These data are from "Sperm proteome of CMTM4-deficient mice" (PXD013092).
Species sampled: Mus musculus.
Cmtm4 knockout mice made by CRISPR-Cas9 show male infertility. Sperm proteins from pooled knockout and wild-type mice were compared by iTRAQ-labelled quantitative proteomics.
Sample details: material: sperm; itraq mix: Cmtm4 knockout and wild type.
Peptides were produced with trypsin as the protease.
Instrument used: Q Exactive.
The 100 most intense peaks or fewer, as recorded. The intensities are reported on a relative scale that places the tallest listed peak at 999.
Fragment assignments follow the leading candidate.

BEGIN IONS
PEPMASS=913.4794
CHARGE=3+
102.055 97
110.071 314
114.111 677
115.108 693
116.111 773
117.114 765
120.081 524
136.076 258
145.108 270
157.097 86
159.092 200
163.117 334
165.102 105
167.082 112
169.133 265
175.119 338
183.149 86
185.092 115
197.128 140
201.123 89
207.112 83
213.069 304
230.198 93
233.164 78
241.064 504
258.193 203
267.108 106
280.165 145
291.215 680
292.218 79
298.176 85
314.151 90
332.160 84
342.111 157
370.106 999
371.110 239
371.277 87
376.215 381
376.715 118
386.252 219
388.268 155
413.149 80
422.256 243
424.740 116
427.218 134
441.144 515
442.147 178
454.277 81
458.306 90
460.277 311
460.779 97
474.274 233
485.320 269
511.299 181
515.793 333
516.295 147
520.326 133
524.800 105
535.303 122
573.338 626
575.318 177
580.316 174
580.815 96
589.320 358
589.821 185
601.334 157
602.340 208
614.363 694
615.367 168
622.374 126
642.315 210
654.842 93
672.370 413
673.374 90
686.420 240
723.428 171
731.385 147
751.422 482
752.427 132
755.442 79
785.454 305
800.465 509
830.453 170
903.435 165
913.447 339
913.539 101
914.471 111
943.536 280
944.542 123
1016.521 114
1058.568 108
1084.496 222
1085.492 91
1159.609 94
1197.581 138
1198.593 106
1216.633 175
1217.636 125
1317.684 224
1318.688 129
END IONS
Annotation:
- y1 +R, 175.119
- y4 +WQL, 602.340
- y5 +E, 731.385
- y6 +V, 830.453
- y7 +L, 943.536
- y8 +D, 1058.568
- y9 +T, 1159.609
- y10 +G, 1216.633
- y11 +T, 1317.684
- b1 +(+144.10)-L, 258.193
- b2 +Q, 386.252
- b3 +V, 485.320
- b4 +E, 614.363
- b5 +H, 751.422
- b5++, 376.215
- b6++ +P, 424.740
- b7++ +V, 474.274
- b8++ +T, 524.800
- b9++ +E, 589.320
- b10++ +M, 654.842
- b8-H2O++, 515.793
- a1, 230.198
- a5, 723.428
- int. PVT-H2O, 280.165
- int. PVT, 298.176
- int. PVTE, 427.218
- E immonium, 102.055
- H immonium, 110.071
- W immonium, 159.092
- intact tag, 145.108
- tag reporter, 114.111
- tag reporter, 115.108
- tag reporter, 116.111
- tag reporter, 117.114
- b5++ isotope, 376.715
- b8-H2O++ isotope, 516.295
- b9++ isotope, 589.821
- b4 isotope, 615.367
- b5 isotope, 752.427
- y7 isotope, 944.542
- y10 isotope, 1217.636
- y11 isotope, 1318.688
Likeliest peptide: (+144.10)-LQVEHPVTEMITGTDLVEWQLR (secure, 99%)
Monoisotopic mass: 2737.4231 Da
Explained intensity: 47%
Bond coverage: 19 of 21
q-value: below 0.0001
Observed mass: 2737.416 Da
Stretches of unproven order: W19-L21